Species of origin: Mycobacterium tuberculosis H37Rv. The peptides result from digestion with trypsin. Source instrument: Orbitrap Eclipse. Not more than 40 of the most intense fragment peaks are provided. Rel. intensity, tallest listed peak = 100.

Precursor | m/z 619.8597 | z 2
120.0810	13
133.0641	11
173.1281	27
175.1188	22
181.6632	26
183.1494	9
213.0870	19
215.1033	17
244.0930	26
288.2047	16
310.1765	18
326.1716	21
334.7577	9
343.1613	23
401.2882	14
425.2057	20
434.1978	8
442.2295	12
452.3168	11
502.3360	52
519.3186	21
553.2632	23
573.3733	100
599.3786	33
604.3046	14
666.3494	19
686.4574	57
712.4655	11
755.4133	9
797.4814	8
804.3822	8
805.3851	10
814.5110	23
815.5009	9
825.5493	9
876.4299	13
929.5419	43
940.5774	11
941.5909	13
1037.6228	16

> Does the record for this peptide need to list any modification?
Yes, the peptide bears cyclisation to pyroglutamate on the N-terminus.

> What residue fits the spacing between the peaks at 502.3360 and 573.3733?
The match is alanine (A): gap 71.0373, residue mass 71.0371.

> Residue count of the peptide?
It has 11 residues.

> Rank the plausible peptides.
[Gln->pyro-Glu]-QVVDQLATLLR (very strong, 99%)

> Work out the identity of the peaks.
m/z 175.1188: y1
m/z 288.2047: y2
m/z 401.2882: y3
m/z 502.3360: y4
m/z 573.3733: y5
m/z 686.4574: y6
m/z 814.5110: y7
m/z 929.5419: y8
m/z 310.1765: b3
m/z 425.2057: b4
m/z 553.2632: b5
m/z 666.3494: b6
m/z 797.4814: y7-NH3
m/z 215.1033: VD internal
m/z 244.0930: DQ internal
m/z 343.1613: VDQ internal
m/z 442.2295: VVDQ internal

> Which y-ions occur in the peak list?
y1, y2, y3, y4, y5, y6, y7 and y8.

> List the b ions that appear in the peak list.
b3, b4, b5 and b6.

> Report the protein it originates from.
Uncharacterized protein Rv2633c (Rv2633c, P9WL59), residues 73 to 83.

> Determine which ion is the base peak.
For m/z 573.3733, the assignment is y5: the last 5 residues (ATLLR), charge 1+.